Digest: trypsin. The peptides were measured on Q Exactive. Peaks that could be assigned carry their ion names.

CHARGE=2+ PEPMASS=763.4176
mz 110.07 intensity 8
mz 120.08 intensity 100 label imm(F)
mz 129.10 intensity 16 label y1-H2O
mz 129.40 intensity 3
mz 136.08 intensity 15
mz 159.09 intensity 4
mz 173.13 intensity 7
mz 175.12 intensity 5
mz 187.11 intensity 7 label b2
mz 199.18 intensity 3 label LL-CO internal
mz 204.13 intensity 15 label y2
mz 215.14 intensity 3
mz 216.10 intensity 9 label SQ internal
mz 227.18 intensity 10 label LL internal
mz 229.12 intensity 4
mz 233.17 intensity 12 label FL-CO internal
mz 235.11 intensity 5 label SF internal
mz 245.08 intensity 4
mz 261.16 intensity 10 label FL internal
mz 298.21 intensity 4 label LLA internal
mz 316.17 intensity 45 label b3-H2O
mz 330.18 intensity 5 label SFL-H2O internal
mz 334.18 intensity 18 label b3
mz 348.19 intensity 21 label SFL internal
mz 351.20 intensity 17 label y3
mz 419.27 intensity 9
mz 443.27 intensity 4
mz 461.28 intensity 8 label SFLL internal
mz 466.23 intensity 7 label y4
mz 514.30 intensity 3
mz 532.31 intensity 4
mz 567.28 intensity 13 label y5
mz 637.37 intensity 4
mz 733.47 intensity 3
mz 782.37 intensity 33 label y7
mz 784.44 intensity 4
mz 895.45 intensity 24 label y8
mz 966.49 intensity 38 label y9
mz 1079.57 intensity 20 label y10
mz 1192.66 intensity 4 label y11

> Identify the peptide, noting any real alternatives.
VSFLLAISQTDFGK
Assignment confidence: almost certain, 99%

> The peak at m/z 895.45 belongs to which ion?
The ion y8 accounts for m/z 895.45: the last 8 residues (ISQTDFGK), charge 1+.

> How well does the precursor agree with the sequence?
The error is +1.2 ppm relative to the theoretical m/z of 763.4167.

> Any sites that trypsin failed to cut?
No missed cleavages.

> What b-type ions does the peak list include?
b2 and b3.